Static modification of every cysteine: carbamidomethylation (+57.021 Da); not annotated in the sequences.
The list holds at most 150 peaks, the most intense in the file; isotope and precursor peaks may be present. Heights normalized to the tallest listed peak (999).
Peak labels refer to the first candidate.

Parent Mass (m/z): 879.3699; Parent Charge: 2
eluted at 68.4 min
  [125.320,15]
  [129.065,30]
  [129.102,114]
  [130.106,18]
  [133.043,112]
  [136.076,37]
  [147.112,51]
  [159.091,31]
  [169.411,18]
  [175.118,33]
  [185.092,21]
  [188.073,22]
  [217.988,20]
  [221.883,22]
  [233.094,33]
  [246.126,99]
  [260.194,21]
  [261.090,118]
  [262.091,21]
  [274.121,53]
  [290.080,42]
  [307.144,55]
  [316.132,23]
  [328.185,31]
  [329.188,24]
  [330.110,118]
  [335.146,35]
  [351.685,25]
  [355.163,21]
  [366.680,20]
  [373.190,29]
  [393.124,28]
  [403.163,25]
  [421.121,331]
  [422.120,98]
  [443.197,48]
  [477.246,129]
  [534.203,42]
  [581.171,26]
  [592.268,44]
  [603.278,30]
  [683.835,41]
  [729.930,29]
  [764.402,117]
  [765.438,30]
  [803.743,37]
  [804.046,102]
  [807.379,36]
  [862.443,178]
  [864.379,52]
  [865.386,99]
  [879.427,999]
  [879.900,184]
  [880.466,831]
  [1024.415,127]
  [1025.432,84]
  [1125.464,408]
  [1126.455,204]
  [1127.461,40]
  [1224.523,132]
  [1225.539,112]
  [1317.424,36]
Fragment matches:
1125.464: y10+
421.121: b3+
1224.523: y11+
477.246: y4+
1024.415: y9+
261.090: b2+
129.102: y1-H2O+
133.043: imm. C(cam)
246.126: internal CL-CO
422.120: b3+ isotope
307.144: y2+
274.121: internal CL
864.379: y8+
147.112: y1+
592.268: y5+
290.080: internal EC
534.203: b4+
807.379: y7+
233.094: a2+
373.190: internal CLV
393.124: a3+
403.163: internal ECL
262.091: b2+ isotope
130.106: y1-H2O+ isotope
Sequence: MECLVTCGSQDGLCK
Est. probability: 0.99
Mods: only the fixed ones
Chemical formula: C68H116N20O26S4
Precursor mass error: -0.0 ppm
Share of listed intensity explained: 37%
Cleavages seen: 11 of 14
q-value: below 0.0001
Protein: Kynurenine/alpha-aminoadipate aminotransferase, mitochondrial (MEDL_25957, A0A8S3RZ12)
Protein's organism: Mytilus edulis
Measured neutral mass: 1756.725 Da
Residues the ladder does not order: M1-E2, S9-Q10, G12-L13

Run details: The sample derives from Mytilus edulis. Recorded for this sample: material: digestive gland mitochondria; extract: phosphoprotein enrichment; treatment: normoxic control. Cleavage enzyme: trypsin. Mass spectrometer used: Q Exactive.